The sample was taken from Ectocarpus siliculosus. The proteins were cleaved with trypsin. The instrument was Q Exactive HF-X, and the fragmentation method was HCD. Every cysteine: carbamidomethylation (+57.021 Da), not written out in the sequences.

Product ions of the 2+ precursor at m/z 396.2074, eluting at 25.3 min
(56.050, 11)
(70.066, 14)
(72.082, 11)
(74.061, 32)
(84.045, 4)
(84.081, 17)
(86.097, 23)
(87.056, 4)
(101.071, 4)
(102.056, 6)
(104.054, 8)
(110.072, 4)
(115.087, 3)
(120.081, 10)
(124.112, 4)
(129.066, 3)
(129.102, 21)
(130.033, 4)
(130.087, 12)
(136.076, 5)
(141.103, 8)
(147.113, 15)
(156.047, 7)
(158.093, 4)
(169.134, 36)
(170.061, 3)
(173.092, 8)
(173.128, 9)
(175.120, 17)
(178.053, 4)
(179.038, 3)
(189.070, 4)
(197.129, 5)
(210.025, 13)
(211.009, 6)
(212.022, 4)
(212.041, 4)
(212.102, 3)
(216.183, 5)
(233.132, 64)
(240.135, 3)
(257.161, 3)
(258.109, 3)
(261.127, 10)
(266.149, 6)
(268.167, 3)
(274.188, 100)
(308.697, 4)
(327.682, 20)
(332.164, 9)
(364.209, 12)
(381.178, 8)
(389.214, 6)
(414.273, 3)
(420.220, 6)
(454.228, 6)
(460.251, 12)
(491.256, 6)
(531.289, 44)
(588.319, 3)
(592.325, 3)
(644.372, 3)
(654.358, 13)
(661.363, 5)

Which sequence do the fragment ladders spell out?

A precursor at m/z 396.2074 with charge 2+ means a neutral mass of 790.400 Da.

From the C-terminus, the y series, with water plus one proton (19.018) as its origin:
y1 175.120: +156.102 = R
y2 274.188: +99.068 = V
y3 389.214: +115.026 = D
y4 460.251: +71.037 = A
y5 531.289: +71.038 = A
y6 644.372: +113.083 = L/I
Beyond the last y ion, up to the whole peptide (MH+): 147.04 = M(+15.99)

b ladder from the N-terminus, baseline proton = 1.007:
b2 261.127: +260.120 = a gap that could be L/I + M(+15.99), or P + Y
b3 332.164: +71.037 = A

Record: peptide M[+15.9949]IAADVR, matched; mass 790.401 Da, calculated. Telling L from I takes more than these masses.

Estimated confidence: very strong, 99%
Ion assignments: 72.082 [immonium V] | 86.097 [immonium L/I] | 104.054 [immonium M] | 158.093 [y1-NH3] | 175.120 [y1] | 197.129 [b2-CH4SO] | 233.132 [a2] | 257.161 [y2-NH3] | 258.109 [int(AAD)] | 261.127 [b2] | 266.149 [y5 2+] | 268.167 [b3-CH4SO] | 274.188 [y2] | 332.164 [b3] | 364.209 [prec-CH4SO 2+] | 389.214 [y3] | 454.228 [b5-CH4SO] | 460.251 [y4] | 531.289 [y5] | 644.372 [y6]